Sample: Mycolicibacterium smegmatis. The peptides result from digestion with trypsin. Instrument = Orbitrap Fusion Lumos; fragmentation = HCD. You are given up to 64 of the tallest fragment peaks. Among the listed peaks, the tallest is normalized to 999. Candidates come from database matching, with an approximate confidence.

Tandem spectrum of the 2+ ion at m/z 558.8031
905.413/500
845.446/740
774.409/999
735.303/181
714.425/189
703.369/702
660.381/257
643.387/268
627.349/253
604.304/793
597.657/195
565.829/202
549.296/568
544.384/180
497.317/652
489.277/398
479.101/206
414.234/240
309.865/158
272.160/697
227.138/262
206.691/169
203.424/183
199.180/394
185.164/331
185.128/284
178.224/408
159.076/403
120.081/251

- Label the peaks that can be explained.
  y4: 489.277
y5: 604.304
y6: 703.369
y7: 774.409
y8: 845.446
b2: 159.076
b3: 272.160
b5: 414.234
internal AL: 185.128

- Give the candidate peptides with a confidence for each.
  SALAAVDSLNR
How sure: near certain
Competing matches: none found